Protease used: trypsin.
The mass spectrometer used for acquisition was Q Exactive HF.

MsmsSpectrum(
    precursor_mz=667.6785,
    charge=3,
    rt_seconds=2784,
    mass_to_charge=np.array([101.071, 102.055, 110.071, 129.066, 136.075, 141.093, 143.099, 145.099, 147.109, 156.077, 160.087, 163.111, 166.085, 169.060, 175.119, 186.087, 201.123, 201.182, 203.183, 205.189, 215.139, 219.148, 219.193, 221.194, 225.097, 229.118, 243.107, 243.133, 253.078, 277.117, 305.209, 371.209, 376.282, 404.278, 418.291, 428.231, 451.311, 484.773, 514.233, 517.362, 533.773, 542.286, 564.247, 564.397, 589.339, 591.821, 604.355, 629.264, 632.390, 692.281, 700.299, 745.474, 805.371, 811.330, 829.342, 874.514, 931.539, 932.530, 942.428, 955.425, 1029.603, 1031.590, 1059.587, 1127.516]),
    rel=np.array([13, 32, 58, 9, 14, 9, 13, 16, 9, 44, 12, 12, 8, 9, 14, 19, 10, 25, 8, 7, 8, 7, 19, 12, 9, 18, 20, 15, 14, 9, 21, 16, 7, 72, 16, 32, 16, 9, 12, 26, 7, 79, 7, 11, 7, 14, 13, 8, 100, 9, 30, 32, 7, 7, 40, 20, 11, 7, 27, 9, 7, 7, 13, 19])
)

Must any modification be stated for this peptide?
Yes, the following: an iTRAQ 8-plex tag on the N-terminus.

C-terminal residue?
Histidine (H)

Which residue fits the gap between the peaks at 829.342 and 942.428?
Here the gap is 113.086, a match for leucine or isoleucine (L/I) with its residue mass of 113.084.

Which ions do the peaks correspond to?
156.077 -> y1 | 243.107 -> y2 | 514.233 -> y4 | 629.264 -> y5 | 700.299 -> y6 | 829.342 -> y7 | 942.428 -> y8 | 1127.516 -> y10 | 564.247 -> y10^2 | 404.278 -> b1 | 517.362 -> b2 | 632.390 -> b3 | 745.474 -> b4 | 874.514 -> b5 | 931.539 -> b6 | 1059.587 -> b7 | 225.097 -> y2-H2O | 811.330 -> y7-H2O | 376.282 -> a1 | 186.087 -> int. GQ | 201.123 -> int. LD-CO | 215.139 -> int. LE-CO | 229.118 -> int. LD | 243.133 -> int. LE | 101.071 -> imm Q | 102.055 -> imm E | 110.071 -> imm H

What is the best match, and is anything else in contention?
- (itraq8)-VLDLEGQLEADRDSH [99%]